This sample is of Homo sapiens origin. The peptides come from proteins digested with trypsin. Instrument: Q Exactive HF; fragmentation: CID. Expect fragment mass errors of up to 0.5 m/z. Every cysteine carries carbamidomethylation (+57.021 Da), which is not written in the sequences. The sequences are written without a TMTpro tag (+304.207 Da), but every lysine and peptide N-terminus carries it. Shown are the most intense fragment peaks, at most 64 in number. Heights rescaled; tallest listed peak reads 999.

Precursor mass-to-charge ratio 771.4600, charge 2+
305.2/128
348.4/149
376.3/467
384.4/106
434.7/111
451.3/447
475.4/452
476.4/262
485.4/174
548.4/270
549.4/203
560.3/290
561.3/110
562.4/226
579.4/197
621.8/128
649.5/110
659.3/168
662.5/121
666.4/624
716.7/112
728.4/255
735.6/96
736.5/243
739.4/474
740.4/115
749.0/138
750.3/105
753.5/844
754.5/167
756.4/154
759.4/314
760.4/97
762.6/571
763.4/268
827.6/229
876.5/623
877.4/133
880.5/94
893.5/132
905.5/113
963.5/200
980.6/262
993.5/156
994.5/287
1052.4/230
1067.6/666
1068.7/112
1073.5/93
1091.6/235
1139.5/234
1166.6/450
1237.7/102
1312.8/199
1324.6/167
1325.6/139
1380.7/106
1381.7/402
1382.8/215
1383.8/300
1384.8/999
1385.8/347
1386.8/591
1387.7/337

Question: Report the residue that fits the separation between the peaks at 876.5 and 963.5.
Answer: The separation is 87.0, consistent with serine (S) at residue mass 87.0.

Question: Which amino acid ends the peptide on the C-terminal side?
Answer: K, that is, lysine.

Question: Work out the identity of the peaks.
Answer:
- y1, 451.3
- y2, 579.4
- y3, 666.4
- y5, 893.5
- y6, 980.6
- y7, 1067.6
- y8, 1166.6
- b1, 376.3
- b2, 475.4
- b3, 562.4
- b4, 649.5
- b6, 876.5
- b7, 963.5
- b8, 1091.6
- b8-H2O, 1073.5
- a1, 348.4
- parent-H2O++, 762.6
- b6 isotope, 877.4
- y7 isotope, 1068.7

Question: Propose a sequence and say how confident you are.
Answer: AVSSNISQK, probability 0.99

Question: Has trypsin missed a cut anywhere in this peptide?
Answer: The peptide contains none.

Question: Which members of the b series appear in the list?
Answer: b1, b2, b3, b4, b6, b7 and b8.

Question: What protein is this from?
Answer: Intermembrane lipid transfer protein VPS13C (VPS13C, Q709C8), residues 1586 to 1594.